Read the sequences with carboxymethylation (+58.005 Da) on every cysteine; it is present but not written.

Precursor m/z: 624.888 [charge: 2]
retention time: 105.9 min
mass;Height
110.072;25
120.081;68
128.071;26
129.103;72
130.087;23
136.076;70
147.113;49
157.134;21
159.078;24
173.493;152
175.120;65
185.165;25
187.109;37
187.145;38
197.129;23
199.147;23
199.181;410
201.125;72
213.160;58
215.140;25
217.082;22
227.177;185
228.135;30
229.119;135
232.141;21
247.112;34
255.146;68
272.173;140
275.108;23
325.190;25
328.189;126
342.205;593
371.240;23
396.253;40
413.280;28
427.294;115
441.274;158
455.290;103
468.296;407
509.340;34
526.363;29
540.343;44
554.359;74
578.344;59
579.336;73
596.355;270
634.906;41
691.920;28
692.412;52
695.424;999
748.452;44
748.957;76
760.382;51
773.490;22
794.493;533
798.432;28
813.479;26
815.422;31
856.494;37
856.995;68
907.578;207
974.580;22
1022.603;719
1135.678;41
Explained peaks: y1 +R = 175.120; y2 +P = 272.173; y3 +V = 371.240; y4 +P = 468.296; y5 +Q = 596.355; y6 +V = 695.424; y7 +V = 794.493; y8 +L = 907.578; y9 +D = 1022.603; b2 +LL = 227.177; b3 +D = 342.205; b4 +L = 455.290; b5 +V = 554.359; y2-NH3 = 255.146; a2 = 199.181; a4 = 427.294; a5 = 526.363; int(LV-CO) = 185.165; int(PV) = 197.129; int(VV) = 199.147; int(LD-CO) = 201.125; int(LV) = 213.160; int(VQ) = 228.135; int(LD) = 229.119; int(VQP) = 325.190; int(DLV) = 328.189; int(LDLV) = 441.274
Candidate: LLDLVVQPVPR
Confidence: strong, 90%
Runners-up: VIEVLHGLQLK - very weak, 5%
More than one sequence is compatible with the scan.
Calculated monoisotopic mass: 1247.7602 Da
Matched intensity: 78%
Order not fixed by the main ion series: none

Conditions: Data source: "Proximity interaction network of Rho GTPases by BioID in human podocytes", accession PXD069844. Sample: Homo sapiens. Sample conditions: material: immortalized podocytes, streptavidin pulldown; treatment: BioID bait Rac1; genotype: nucleotide-free mutant. Proteins were digested with trypsin. The peptides were measured on Orbitrap Fusion.